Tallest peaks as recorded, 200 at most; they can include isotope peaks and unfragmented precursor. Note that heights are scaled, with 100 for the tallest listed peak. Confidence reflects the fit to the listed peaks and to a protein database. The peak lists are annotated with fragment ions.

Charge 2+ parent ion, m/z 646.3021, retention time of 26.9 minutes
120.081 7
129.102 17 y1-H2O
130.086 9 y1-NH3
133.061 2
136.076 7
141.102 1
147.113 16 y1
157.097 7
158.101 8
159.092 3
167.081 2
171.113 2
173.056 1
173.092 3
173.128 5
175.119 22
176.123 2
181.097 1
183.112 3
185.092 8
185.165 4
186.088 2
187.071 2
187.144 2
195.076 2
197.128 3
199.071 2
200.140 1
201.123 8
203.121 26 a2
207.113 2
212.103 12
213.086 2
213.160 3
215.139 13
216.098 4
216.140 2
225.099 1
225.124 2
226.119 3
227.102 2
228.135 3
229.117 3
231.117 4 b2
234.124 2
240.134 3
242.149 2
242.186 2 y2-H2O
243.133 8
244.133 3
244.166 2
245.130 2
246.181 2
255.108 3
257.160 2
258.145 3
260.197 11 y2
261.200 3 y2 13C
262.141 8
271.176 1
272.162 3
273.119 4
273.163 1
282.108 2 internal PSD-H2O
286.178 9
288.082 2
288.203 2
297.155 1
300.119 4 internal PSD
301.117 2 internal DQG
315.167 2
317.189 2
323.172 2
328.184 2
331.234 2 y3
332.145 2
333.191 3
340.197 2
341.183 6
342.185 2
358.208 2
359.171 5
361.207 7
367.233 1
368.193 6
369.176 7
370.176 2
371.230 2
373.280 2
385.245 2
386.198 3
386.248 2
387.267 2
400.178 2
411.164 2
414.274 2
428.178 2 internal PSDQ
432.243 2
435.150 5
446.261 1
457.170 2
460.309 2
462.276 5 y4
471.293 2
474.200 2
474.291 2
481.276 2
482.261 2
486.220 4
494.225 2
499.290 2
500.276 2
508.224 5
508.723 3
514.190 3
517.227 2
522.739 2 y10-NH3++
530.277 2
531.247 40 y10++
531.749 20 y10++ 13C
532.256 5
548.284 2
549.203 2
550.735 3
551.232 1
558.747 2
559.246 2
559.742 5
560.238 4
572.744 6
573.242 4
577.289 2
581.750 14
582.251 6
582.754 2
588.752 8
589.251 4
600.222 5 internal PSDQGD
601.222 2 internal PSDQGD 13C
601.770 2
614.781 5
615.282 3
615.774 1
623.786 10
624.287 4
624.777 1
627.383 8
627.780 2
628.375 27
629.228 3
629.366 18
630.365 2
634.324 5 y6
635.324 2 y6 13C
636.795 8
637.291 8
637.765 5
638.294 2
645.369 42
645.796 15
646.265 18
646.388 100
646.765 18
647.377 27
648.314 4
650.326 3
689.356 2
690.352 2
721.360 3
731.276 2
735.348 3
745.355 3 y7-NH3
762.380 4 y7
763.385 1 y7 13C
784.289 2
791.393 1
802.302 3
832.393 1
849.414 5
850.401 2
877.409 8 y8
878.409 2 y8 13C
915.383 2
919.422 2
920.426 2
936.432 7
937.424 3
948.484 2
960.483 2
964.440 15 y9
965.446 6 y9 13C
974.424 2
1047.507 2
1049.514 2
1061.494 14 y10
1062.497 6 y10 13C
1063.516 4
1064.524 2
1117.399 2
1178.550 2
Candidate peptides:
- MVPSDQGDMALK (90%)
Modifications: none
Error: -4.0 ppm
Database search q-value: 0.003
Organism: Homo sapiens
Peptide ends: one end was not made by the enzyme

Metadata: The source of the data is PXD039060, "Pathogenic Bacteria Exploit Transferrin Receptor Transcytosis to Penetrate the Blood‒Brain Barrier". Sample from Homo sapiens. Proteolytic enzyme: trypsin. Run on Q Exactive HF, fragmented with HCD.